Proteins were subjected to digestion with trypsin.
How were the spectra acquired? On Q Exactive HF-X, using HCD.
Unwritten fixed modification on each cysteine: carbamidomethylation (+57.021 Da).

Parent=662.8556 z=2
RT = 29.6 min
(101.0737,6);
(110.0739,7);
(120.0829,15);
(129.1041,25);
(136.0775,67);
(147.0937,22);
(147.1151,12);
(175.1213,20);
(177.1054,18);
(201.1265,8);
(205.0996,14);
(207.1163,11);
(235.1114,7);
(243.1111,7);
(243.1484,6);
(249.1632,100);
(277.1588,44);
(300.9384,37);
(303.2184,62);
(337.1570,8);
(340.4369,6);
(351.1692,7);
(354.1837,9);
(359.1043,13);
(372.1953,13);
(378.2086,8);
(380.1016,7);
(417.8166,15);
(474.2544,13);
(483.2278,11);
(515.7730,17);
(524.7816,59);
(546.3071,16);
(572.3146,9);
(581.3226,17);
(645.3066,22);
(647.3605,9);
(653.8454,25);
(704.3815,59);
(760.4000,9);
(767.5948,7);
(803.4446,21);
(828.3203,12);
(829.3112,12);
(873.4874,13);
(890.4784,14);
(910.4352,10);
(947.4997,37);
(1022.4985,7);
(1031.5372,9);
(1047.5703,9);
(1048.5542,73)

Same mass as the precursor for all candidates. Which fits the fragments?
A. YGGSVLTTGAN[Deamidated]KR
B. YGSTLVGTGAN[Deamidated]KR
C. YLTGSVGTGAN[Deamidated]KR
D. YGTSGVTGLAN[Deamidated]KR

Option C, YLTGSVGTGAN[Deamidated]KR. Matches (b and y ions) = 6 for A, 7 for B, 14 for C and 4 for D.

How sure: secure, 99%
Ion assignments:
249.16: a2
1048.55: y11
136.08: Imm-Y
303.22: y2
524.78: y11²⁺
704.38: y7
277.16: b2
947.50: y10
653.85: precursor-H2O²⁺
803.44: y8
175.12: y1
515.77: y11-H2O²⁺
581.32: y12²⁺
546.31: y5
890.48: y9
372.20: int. GAN[Deamidated]K
474.25: y10²⁺
572.31: y12-H2O²⁺
1031.54: y11-NH3
647.36: y6
378.21: b3
1022.50: b11